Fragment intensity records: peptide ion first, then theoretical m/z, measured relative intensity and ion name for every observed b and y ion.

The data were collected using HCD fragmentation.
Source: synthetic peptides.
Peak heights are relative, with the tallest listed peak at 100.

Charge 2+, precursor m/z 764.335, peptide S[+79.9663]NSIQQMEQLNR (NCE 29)
175.119: 11 "y1"
282.049: 10 "b2"
289.162: 18 "y2"
369.081: 13 "b3"
402.246: 19 "y3"
482.165: 3 "b4"
523.756: 4 "y8++"
530.305: 24 "y4"
659.347: 37 "y5"
790.388: 49 "y6"
918.446: 61 "y7"
1046.505: 100 "y8"
1159.589: 24 "y9"
1246.621: 6 "y10"

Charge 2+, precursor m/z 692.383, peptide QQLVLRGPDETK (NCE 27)
147.113: 36 "y1"
248.160: 100 "y2"
257.124: 41 "b2"
370.208: 18 "b3"
377.203: 45 "y3"
458.248: 4 "y8++"
469.277: 8 "b4"
507.783: 4 "y9++"
564.325: 9 "y10++"
568.807: 7 "b10++"
589.283: 9 "y5"
619.330: 33 "b11++"
628.354: 26 "y11++"
646.304: 29 "y6"
738.462: 23 "b6"
795.484: 6 "b7"
802.405: 29 "y7"
915.489: 47 "y8"
1007.563: 41 "b9"
1014.558: 45 "y9"
1127.642: 71 "y10"
1136.606: 58 "b10"
1237.654: 18 "b11"
1255.700: 9 "y11"

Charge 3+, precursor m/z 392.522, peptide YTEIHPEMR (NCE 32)
175.119: 14 "y1"
265.118: 1 "b2"
266.631: 11 "y4++"
306.159: 30 "y2"
335.160: 26 "y5++"
391.703: 3 "y6++"
435.202: 9 "y3"
456.224: 2 "y7++"
506.748: 6 "y8++"
507.245: 4 "b4"
532.255: 100 "y4"
669.314: 23 "y5"
782.398: 9 "y6"

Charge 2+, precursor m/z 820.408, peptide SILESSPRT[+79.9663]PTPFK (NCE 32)
147.113: 35 "y1"
201.123: 66 "b2"
294.181: 16 "y2"
314.207: 29 "b3"
391.234: 100 "y3"
443.250: 28 "b4"
589.334: 49 "y5"
599.287: 20 "y10++"
720.350: 14 "y12++"
1023.502: 15 "y8"
1051.482: 16 "b9"
1197.566: 23 "y10"

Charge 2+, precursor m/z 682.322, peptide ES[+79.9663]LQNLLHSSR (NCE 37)
175.119: 25 "y1"
262.151: 17 "y2"
300.167: 3 "y5++"
349.183: 60 "y3"
413.730: 4 "y7++"
486.242: 100 "y4"
599.326: 91 "y5"
712.410: 44 "y6"
826.453: 86 "y7"
954.512: 42 "y8"
1067.596: 3 "y9"

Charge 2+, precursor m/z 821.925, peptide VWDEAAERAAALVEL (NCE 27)
132.102: 6 "y1"
261.145: 26 "y2"
286.155: 24 "b2"
360.213: 23 "y3"
401.182: 10 "b3"
473.297: 6 "y4"
479.225: 3 "b8++"
514.743: 11 "b9++"
530.225: 6 "b4"
544.334: 4 "y5"
550.262: 40 "b10++"
585.781: 85 "b11++"
601.262: 4 "b5"
642.323: 45 "b12++"
672.299: 3 "b6"
691.857: 10 "b13++"
756.378: 5 "b14++"
772.391: 1 "y14++"
801.341: 1 "b7"
842.509: 5 "y8"
957.442: 7 "b8"
971.552: 7 "y9"
1028.480: 9 "b9"
1042.589: 11 "y10"
1099.517: 34 "b10"
1113.626: 9 "y11"
1170.554: 85 "b11"
1242.669: 5 "y12"
1283.638: 100 "b12"
1357.696: 26 "y13"
1382.706: 71 "b13"
1511.749: 4 "b14"

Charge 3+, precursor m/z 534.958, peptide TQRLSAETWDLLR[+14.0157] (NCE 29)
189.135: 9 "y1"
230.114: 4 "b2"
302.219: 15 "y2"
329.188: 3 "b6++"
358.708: 8 "y5++"
386.215: 5 "b3"
393.709: 8 "b7++"
409.232: 5 "y6++"
415.303: 32 "y3"
444.233: 7 "b8++"
499.299: 5 "b4"
530.330: 100 "y4"
586.331: 9 "b5"
594.786: 1 "b10++"
657.368: 25 "b6"
687.380: 11 "y11++"
716.409: 57 "y5"
751.410: 2 "y12++"
786.410: 45 "b7"
817.457: 28 "y6"
887.458: 37 "b8"
946.499: 5 "y7"
1017.536: 2 "y8"
1188.564: 1 "b10"

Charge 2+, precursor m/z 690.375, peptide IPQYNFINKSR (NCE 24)
175.119: 1 "y1"
211.144: 4 "b2"
262.151: 2 "y2"
339.203: 2 "b3"
390.246: 1 "y3"
502.266: 2 "b4"
504.289: 3 "y4"
521.277: 1 "y8++"
585.307: 11 "y9++"
616.309: 3 "b5"
617.373: 3 "y5"
633.833: 100 "y10++"
763.377: 1 "b6"
764.441: 3 "y6"
878.484: 6 "y7"
1041.548: 8 "y8"
1169.606: 8 "y9"
1266.659: 2 "y10"

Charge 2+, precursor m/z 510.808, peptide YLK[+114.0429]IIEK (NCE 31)
147.113: 22 "y1"
276.155: 19 "y2"
277.155: 17 "b2"
372.734: 2 "y5++"
373.234: 1 "b5++"
389.239: 24 "y3"
429.276: 13 "y6++"
502.324: 29 "y4"
519.293: 21 "b3"
632.377: 9 "b4"
744.461: 100 "y5"
745.461: 35 "b5"
857.545: 32 "y6"
874.503: 2 "b6"

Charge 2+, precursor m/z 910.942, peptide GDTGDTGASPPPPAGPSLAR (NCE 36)
175.119: 3 "y1"
246.156: 1 "y2"
274.103: 12 "b3"
331.125: 3 "b4"
446.152: 2 "b5"
481.775: 12 "y10++"
530.301: 10 "y11++"
543.325: 5 "y5"
547.199: 2 "b6"
600.346: 8 "y6"
604.221: 2 "b7"
671.383: 3 "y7"
675.258: 2 "b8"
762.290: 2 "b9"
768.436: 16 "y8"
865.489: 29 "y9"
962.542: 35 "y10"
1059.595: 100 "y11"
1146.627: 31 "y12"
1217.664: 6 "y13"
1274.685: 12 "y14"
1375.733: 3 "y15"